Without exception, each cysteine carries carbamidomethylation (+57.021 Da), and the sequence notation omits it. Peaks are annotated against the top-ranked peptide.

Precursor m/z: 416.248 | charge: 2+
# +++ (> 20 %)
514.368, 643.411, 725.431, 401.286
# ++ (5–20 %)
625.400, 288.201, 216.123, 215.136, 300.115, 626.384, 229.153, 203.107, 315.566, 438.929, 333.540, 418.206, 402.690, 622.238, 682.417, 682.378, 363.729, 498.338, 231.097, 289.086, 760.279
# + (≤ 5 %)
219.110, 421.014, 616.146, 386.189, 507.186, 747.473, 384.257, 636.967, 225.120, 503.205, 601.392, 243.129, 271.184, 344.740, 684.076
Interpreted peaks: nothing assigned
Top hit: unidentified

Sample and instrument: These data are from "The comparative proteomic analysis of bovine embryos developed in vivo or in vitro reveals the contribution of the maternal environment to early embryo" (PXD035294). The sample was sourced from Bos taurus. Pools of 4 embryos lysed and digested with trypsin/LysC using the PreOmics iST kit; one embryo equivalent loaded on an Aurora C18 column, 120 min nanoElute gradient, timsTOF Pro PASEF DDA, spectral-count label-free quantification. Protease for the digest: trypsin. Measurements were performed with timsTOF as the instrument.